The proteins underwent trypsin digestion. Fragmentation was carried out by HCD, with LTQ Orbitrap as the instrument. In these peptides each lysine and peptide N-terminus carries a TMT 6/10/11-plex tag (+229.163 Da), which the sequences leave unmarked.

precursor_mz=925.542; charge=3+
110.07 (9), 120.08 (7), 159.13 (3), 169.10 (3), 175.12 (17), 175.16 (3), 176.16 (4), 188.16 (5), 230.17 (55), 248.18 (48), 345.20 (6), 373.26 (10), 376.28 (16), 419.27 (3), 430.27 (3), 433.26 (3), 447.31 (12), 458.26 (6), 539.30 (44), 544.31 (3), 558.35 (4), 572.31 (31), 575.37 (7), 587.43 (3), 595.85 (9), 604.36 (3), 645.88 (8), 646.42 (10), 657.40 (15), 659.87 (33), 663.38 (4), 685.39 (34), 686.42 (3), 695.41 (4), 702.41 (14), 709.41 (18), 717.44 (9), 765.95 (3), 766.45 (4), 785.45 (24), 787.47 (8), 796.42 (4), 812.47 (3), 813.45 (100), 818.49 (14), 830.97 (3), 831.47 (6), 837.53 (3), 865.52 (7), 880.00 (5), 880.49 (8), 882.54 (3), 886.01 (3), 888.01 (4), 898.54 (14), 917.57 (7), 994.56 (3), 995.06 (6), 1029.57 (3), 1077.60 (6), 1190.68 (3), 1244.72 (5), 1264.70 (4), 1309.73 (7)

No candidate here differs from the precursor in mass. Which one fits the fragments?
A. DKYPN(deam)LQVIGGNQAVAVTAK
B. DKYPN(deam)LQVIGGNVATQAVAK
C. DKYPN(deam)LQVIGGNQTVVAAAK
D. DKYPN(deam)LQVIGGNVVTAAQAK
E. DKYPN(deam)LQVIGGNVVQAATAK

D, that is, DKYPN(deam)LQVIGGNVVTAAQAK.

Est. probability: 98%
Ion assignments: 230.17 intact tag; 539.30 b5^2+; 659.87 b7^2+; 785.45 b10-H2O^2+; 709.41 b8^2+; 376.28 y1; 818.49 y6; 447.31 y2; 717.44 y5; 595.85 b6^2+; 880.49 b12^2+ isotope; 917.57 y7; 575.37 y3; 865.52 b3; 1077.60 b5; 345.20 b1; 880.00 b12^2+; 1244.72 y11; 766.45 b9^2+ isotope; 558.35 y3-NH3; 433.26 b3^2+; 765.95 b9^2+; 1190.68 b6; 837.53 a3